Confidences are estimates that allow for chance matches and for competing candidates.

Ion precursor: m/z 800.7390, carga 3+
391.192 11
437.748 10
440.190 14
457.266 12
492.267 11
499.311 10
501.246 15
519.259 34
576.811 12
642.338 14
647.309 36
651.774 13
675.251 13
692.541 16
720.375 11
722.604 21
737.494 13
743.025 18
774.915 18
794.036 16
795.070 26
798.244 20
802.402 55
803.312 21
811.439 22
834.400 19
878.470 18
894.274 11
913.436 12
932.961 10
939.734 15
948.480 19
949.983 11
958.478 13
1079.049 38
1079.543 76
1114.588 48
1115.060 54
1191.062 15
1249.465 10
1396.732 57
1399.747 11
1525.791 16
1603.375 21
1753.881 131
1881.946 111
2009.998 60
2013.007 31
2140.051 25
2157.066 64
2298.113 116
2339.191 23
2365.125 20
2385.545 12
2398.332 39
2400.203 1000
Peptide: TAAFQQDLEAK[+86.0368]YHAVISEHR
Match probability: 35%
Explained peaks:
ion	m/z
y7	811.44
y11	1396.73
y12	1525.79
y14	1753.88
y15	1881.95
y16	2010.00
y17	2157.07
y17++	1079.05
b4	391.19
b5	519.26
b6	647.31
y15-NH3++	932.96
y17-NH3	2140.05
b5-H2O	501.25
prec-NH3+++	795.07
prec	2400.20
y17++ isotope	1079.54

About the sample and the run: The sample analysed here came from Mus musculus. Sample conditions: material: kidney. Protein digestion was performed with trypsin. Tandem mass spectra were obtained on timsTOF Pro. Fragment m/z values are singly charged equivalents where a charge could be assigned, and as recorded otherwise.